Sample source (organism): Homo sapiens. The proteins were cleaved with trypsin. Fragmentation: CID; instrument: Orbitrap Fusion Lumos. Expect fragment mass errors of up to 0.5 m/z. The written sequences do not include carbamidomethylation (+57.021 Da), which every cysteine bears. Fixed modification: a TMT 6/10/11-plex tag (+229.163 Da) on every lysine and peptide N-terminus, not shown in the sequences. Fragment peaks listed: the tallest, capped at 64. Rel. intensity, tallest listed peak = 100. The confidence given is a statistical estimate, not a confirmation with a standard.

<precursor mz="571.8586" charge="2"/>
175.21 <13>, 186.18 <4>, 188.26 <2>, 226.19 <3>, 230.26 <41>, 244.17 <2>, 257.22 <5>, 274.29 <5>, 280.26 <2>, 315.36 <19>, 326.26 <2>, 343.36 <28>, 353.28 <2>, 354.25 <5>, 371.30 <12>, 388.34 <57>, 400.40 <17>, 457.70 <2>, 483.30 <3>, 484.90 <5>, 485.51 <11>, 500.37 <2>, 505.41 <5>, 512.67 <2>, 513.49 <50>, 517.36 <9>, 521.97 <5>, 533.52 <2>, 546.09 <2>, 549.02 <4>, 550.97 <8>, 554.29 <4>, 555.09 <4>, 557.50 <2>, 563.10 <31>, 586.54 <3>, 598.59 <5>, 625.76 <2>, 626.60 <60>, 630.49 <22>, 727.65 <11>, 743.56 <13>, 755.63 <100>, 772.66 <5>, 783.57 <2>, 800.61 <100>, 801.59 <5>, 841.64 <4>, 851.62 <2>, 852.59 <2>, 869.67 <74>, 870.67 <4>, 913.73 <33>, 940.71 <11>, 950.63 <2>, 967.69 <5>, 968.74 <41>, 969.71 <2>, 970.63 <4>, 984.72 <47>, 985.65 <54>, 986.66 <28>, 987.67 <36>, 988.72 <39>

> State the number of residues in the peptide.
It contains 8 residues.

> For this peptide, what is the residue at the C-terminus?
Arginine, written R.

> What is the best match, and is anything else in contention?
LGLLENVR
How sure: 0.99
Alternative assignments: none in contention

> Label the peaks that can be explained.
* 175.21 = y1
* 257.22 = y2-NH3
* 274.29 = y2
* 315.36 = a1
* 343.36 = b1
* 371.30 = y3-NH3
* 388.34 = y3
* 400.40 = b2
* 485.51 = a3
* 500.37 = y4-NH3
* 513.49 = b3
* 517.36 = y4
* 563.10 = p-H2O++
* 598.59 = a4
* 626.60 = b4
* 630.49 = y5
* 727.65 = a5
* 743.56 = y6
* 755.63 = b5
* 783.57 = y7-NH3
* 800.61 = y7
* 801.59 = y7 isotope
* 841.64 = a6
* 851.62 = b6-H2O
* 869.67 = b6
* 870.67 = b6 isotope
* 940.71 = a7
* 950.63 = b7-H2O
* 968.74 = b7
* 969.71 = b7 isotope

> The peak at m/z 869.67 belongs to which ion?
The signal at m/z 869.67 is annotated b6: the first 6 residues (LGLLEN), charge 1+.

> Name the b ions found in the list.
b1, b2, b3, b4, b5, b6 and b7.

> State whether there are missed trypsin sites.
Missed sites: 0.